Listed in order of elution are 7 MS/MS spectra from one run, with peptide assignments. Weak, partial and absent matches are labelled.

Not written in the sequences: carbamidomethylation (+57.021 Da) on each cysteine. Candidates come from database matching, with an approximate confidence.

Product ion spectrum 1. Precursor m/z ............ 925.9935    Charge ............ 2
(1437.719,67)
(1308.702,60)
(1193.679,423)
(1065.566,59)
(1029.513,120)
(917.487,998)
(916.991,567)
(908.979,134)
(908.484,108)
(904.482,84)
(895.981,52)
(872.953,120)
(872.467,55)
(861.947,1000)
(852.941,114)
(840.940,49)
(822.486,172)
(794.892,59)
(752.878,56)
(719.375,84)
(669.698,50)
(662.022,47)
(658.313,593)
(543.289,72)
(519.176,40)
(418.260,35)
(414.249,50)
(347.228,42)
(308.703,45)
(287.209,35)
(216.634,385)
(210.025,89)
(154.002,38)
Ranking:
1. AVSREDSQRPGAHLTVK (0.90)
Mods: none
Explained intensity: 60%
Backbone bonds with an ion: 7 of 16
Identified fragments: y3 = 347.228, b4 = 414.249, b5 = 543.289, b6 = 658.313, y13^2 = 719.375, b14^2 = 752.878, b15-NH3^2 = 794.892, y8 = 822.486, y15^2 = 840.940, b16^2 = 852.941, prec-H2O^2 = 916.991, prec-NH3^2 = 917.487, b9 = 1029.513, y11 = 1193.679, y12 = 1308.702, y13 = 1437.719

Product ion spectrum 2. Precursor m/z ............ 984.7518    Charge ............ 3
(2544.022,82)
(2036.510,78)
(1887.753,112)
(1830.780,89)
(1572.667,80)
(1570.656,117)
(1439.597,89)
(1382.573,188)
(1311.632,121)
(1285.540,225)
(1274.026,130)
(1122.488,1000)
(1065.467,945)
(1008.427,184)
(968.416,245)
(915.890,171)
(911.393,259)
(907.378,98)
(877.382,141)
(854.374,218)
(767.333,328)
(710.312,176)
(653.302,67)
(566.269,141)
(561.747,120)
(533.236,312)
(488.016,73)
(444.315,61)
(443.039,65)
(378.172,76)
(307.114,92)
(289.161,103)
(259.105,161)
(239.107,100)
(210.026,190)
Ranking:
1. SGNFGGSRNMGGPYGGGNYGPGGSGGSGGYGGR (0.99)
Mods: none
Explained intensity: 85%
Backbone bonds with an ion: 19 of 32
Identified fragments: b3 = 259.105, y3 = 289.161, b11^2 = 533.236, b12^2 = 561.747, y6 = 566.269, y7 = 653.302, y8 = 710.312, y9 = 767.333, y10 = 854.374, b9 = 877.382, b19-NH3^2 = 907.378, y11 = 911.393, b19^2 = 915.890, y12 = 968.416, b10 = 1008.427, b11 = 1065.467, b12 = 1122.488, y29^2 = 1274.026, y15 = 1285.540, b14 = 1382.573, b15 = 1439.597, y19 = 1570.656, b19 = 1830.780, b20 = 1887.753

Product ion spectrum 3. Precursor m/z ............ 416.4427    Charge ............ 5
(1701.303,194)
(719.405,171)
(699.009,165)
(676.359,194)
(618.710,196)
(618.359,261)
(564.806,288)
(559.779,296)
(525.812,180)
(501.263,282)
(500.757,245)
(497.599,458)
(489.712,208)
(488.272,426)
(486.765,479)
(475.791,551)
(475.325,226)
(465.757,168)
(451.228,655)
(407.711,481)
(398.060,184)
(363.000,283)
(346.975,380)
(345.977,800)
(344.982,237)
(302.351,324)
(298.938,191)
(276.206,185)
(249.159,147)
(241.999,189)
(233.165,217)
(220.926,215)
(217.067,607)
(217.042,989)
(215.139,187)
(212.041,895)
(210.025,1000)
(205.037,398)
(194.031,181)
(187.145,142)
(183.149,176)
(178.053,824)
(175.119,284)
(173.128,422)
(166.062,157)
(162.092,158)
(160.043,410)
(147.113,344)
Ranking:
1. RAVSREDSVKPGAHLTVKK (0.90)
Mods: none
Explained intensity: 21%
Backbone bonds with an ion: 7 of 18
Identified fragments: y1 = 147.113, b7^2 = 407.711, b8^2 = 451.228, y4 = 475.325, y9^2 = 475.791, b14^3 = 497.599, b9^2 = 500.757, b9^2 iso1 = 501.263, b10^2 = 564.806

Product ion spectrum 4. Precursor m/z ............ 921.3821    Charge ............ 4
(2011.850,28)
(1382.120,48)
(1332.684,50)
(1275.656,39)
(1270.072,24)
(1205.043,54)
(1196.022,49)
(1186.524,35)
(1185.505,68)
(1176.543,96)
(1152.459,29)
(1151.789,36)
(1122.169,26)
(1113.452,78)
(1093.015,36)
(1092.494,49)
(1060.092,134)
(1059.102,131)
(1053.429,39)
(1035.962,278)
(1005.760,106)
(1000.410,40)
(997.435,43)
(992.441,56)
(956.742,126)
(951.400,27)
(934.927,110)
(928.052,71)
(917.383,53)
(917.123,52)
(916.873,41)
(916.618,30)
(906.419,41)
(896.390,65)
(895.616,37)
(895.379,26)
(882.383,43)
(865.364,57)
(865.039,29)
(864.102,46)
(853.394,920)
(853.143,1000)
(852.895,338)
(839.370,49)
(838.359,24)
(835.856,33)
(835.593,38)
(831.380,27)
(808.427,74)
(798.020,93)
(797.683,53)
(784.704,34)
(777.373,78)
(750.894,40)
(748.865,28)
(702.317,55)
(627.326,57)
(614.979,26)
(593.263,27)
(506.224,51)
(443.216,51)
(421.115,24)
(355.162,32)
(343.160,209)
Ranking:
1. DLNYCFSGM[Oxidation]SDHRYGDGGSSFQSTTGHCVHMR (0.90)
Mods: oxidation on M9
Explained intensity: 12%
Backbone bonds with an ion: 8 of 31
Identified fragments: b3 = 343.160, y3 = 443.216, b4 = 506.224, y10^2 = 593.263, y5 = 702.317, y6 = 839.370, y7 = 896.390, prec-H2O^4 = 916.873, prec-NH3^4 = 917.123, y8 = 997.435, y10 = 1185.505

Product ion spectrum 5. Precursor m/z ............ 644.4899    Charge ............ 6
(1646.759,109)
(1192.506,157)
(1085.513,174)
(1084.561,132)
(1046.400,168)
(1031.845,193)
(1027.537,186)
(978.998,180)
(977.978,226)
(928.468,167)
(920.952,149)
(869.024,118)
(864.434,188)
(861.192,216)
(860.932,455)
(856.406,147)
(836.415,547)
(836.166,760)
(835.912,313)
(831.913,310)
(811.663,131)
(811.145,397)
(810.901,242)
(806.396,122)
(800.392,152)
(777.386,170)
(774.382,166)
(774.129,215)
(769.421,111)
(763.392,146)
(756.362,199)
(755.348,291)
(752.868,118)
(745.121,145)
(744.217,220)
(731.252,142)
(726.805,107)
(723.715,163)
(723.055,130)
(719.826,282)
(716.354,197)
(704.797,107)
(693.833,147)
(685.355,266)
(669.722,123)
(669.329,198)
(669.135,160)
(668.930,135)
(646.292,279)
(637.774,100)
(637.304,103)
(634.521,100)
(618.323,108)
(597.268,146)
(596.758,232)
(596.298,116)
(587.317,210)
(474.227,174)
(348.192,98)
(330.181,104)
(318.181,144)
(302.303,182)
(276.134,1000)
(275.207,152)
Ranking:
1. GFAFVTFDDHDTVDKIVVQKYHTINGHNCEVKK (0.90)
Mods: only the fixed ones
Explained intensity: 20%
Backbone bonds with an ion: 9 of 32
Identified fragments: y2 = 275.207, b3 = 276.134, y17^3 = 685.355, y18^3 = 723.055, y6 = 777.386, y13^2 = 800.392, y14^2 = 864.434, y15^2 = 928.468, y17^2 = 1027.537, y9 = 1085.513

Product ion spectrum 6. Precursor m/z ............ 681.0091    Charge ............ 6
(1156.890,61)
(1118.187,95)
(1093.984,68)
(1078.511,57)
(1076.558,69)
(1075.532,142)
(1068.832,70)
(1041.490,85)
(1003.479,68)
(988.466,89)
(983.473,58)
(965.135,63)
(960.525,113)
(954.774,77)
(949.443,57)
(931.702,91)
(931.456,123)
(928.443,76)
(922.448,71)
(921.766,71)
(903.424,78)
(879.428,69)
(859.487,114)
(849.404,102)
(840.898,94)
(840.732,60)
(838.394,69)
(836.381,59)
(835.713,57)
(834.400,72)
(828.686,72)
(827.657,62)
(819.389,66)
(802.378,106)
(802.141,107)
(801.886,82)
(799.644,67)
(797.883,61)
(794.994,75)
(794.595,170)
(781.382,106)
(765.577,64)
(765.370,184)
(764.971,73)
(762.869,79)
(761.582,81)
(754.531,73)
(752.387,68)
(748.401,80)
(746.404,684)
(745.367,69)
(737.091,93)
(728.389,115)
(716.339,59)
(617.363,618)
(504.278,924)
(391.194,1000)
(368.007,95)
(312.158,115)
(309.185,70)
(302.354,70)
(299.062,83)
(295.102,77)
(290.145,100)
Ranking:
1. LFVGGIKEDTEEHHLRDYFEEYGKIDTIEIITDR (0.90)
Mods: none
Explained intensity: 47%
Backbone bonds with an ion: 9 of 33
Identified fragments: y2 = 290.145, y5^2 = 309.185, y3 = 391.194, y4 = 504.278, y5 = 617.363, y6-H2O = 728.389, y6 = 746.404, y7 = 859.487, b22^3 = 903.424, y8 = 960.525, b24^3 = 965.135

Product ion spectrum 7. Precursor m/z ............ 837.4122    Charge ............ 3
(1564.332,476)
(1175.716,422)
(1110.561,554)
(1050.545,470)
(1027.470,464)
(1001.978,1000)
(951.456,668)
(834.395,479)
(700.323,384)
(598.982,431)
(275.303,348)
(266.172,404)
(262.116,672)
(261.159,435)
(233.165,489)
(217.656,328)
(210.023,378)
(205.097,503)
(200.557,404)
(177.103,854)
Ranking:
1. GFGFVTYATVEEVDAAMNARPHK (0.60)
Identified fragments: a2 = 177.103, b2 = 205.097, b3 = 262.116, y17^2 = 951.456, y18^2 = 1001.978

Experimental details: The specimen is from Homo sapiens. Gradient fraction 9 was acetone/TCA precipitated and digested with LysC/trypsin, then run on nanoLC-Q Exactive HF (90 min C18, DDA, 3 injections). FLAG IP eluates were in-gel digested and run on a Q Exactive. The proteins were cleaved with trypsin.